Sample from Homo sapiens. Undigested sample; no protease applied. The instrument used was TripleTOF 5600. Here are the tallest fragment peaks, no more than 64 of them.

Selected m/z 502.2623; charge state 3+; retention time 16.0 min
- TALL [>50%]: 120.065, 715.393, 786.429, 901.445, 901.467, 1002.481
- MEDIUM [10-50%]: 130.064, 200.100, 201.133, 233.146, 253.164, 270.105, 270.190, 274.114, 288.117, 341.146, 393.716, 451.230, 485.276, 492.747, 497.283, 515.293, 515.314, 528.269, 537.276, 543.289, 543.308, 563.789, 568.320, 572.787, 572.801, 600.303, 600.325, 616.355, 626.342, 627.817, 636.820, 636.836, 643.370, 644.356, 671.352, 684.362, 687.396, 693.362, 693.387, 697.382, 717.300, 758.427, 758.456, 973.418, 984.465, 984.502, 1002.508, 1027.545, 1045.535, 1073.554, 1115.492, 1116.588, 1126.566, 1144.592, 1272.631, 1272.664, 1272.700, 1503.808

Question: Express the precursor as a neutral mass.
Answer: Using (m/z − 1.00728) × 3, the mass is 1503.765 Da.

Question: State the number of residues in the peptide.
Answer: Its length is 14 residues.

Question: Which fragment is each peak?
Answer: y1 (120.065), internal-AQ (200.100), y2 (233.146), b2-NH3 (253.164), internal-ADT-H2O (270.105), b2 (270.190), internal-SW (274.114), internal-ADT (288.117), b7^2 (393.716), b8^2 (451.230), y5-H2O (485.276), b9-H2O^2 (492.747), a4 (515.314), b10-H2O^2 (528.269), b10^2 (537.276), b4 (543.308), b11-H2O^2 (563.789), b11^2 (572.787), a5 (616.355), b5-H2O (626.342), b12-H2O^2 (627.817), b12^2 (636.820), b5 (644.356), b13-H2O^2 (684.362), a6 (687.396), b13^2 (693.362), b6-H2O (697.382), b6 (715.393), a7 (758.427), b7 (786.429), b8 (901.445), b9-H2O (984.502), b9 (1002.508), a10 (1045.535), b10 (1073.554), a11 (1116.588), b11-H2O (1126.566), b11 (1144.592), b12 (1272.631)

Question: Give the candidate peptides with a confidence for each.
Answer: LRSWTAADTAAQIT
Reliability: very high, 99%
Lower-ranked matches: nothing close

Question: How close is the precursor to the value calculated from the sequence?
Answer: From the calculated m/z, 502.2633, an error of -2.0 ppm follows.

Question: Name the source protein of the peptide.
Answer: HLA class I histocompatibility antigen, B alpha chain (HLA-B, P01889), residues 154 to 167; it is shared, with other genes numbering 1.